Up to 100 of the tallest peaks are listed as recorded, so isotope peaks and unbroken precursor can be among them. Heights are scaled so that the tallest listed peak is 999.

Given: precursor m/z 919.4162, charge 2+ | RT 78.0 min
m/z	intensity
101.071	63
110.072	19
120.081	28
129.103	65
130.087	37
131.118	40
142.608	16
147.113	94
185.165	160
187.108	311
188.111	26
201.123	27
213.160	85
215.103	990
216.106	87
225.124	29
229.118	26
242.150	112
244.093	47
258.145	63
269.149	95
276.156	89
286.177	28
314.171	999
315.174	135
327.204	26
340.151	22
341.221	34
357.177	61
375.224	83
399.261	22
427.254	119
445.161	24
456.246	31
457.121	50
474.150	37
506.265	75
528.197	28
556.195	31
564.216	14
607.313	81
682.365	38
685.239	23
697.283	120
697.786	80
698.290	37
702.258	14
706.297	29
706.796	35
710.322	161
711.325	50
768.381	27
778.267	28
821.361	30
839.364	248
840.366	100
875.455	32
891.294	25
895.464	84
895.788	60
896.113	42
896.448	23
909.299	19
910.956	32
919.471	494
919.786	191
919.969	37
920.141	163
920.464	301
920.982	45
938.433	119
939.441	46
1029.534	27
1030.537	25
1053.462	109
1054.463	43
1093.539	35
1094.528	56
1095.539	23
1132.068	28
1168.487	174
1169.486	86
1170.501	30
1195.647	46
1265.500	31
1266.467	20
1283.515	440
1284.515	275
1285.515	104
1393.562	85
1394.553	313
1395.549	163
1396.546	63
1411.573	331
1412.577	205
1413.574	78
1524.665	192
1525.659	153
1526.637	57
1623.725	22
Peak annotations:
- 147.11: y1 +K
- 276.16: y2 +E
- 375.22: y3 +V
- 506.27: y4 +M
- 607.31: y5 +T
- 710.32: y6 +C
- 839.36: y7 +E
- 938.43: y8 +V
- 1053.46: y9 +D
- 1168.49: y10 +D
- 1283.52: y11 +D
- 1411.57: y12 +Q
- 706.30: y12²⁺
- 1524.67: y13 +I
- 1623.73: y14 +V
- 215.10: b2 +DV
- 314.17: b3 +V
- 427.25: b4 +I
- 129.10: y1-H2O
- 130.09: y1-NH3
- 258.15: y2-H2O
- 821.36: y7-H2O
- 1265.50: y11-H2O
- 1393.56: y12-H2O
- 1394.55: y12-NH3
- 697.28: y12-H2O²⁺
- 187.11: a2
- 286.18: a3
- 399.26: a4
- 185.17: internal VI-CO
- 201.12: internal VE-CO
- 213.16: internal VI
- 229.12: internal VE
- 242.15: internal IQ
- 244.09: internal QD
- 341.22: internal VIQ
- 357.18: internal IQD
- 445.16: internal DDDV
- 456.25: internal VIQD
- 474.15: internal QDDD
- 101.07: immonium Q
- 188.11: a2+i
- 216.11: b2+i
- 315.17: b3+i
- 697.79: y12-H2O²⁺+i
- 698.29: y12-H2O²⁺+2i
- 706.80: y12²⁺+i
- 711.33: y6+i
- 840.37: y7+i
- 939.44: y8+i
- 1054.46: y9+i
- 1169.49: y10+i
- 1284.52: y11+i
- 1285.52: y11+2i
- 1395.55: y12-NH3+i
- 1396.55: y12-NH3+2i
- 1412.58: y12+i
- 1413.57: y12+2i
- 1525.66: y13+i
Top hit: DVVIQDDDVECTMVEK
Posterior probability: 99%
Modifications: none | Theoretical neutral mass: 1836.8121 Da | Mass error: +3.1 ppm | Explained intensity: 77% | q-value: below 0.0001 | Observed mass: 1836.818 Da

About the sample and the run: Organism of origin: Mus musculus. Conditions of this sample: strain: C57BL/10J; extract: SDS lysate, MED FASP LysC and trypsin digest. The peptides come from proteins digested with trypsin. Peptides were fragmented with HCD and the spectra were recorded on Q Exactive HF.